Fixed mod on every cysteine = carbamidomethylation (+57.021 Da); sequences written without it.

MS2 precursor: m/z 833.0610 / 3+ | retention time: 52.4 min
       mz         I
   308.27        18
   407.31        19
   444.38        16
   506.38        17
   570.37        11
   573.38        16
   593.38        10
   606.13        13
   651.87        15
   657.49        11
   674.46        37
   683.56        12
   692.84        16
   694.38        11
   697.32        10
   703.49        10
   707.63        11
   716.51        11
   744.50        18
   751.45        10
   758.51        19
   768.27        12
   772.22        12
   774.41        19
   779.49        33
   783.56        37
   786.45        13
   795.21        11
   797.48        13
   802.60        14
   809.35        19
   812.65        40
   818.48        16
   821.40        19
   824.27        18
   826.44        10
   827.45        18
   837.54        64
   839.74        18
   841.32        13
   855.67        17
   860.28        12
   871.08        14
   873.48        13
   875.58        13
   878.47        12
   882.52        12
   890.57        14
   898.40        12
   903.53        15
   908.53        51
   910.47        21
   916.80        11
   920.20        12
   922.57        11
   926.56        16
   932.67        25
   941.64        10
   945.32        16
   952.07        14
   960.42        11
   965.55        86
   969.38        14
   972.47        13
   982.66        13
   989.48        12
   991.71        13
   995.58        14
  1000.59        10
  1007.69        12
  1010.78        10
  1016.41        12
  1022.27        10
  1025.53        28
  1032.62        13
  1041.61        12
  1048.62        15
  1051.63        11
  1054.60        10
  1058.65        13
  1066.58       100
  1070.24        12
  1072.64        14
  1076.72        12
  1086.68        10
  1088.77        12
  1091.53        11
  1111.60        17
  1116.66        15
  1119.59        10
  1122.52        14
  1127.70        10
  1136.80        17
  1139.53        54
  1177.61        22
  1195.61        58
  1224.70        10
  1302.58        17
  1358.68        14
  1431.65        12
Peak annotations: 444.38 = y4 | 573.38 = y5 | 674.46 = y6 | 837.54 = y7 | 908.53 = y8 | 965.55 = y9 | 1066.58 = y10 | 1195.61 = y11 | 1358.68 = y12 | 308.27 = b3 | 407.31 = b4 | 506.38 = b5 | 593.38 = b6 | 779.49 = b8 | 910.47 = b9 | 1025.53 = b10 | 1139.53 = b11 | 570.37 = b11^2+ | 1302.58 = b12 | 651.87 = b12^2+ | 1431.65 = b13 | 716.51 = b13^2+ | 890.57 = y8-H2O | 1048.62 = y10-H2O | 751.45 = a8 | 882.52 = a9 | 827.45 = precursor-H2O^3+
Putative peptide: VAHVVSGEMDNYETGAYTEGVLR (99%)
Mods: none
Molecular formula: C107H165N29O38S
Calculated mass: 2496.1591 Da
Precursor mass error: +0.8 ppm
Bonds covered: 16 of 22
Source protein: Catenin alpha-3 isoform X1 (CTNNA3, A0ABM5G0V6)
Residues: 548-570
Organism: Pogona vitticeps
Observed mass: 2496.161 Da
Residues whose order the peaks leave open: V1-H3, G7-E8, G20-R23

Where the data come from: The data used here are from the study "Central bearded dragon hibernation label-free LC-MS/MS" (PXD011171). The sample was sourced from Pogona vitticeps. Proteolysis was carried out with trypsin. MS instrument: Orbitrap Fusion Lumos. The fragment scans are low resolution (about ±0.5 m/z).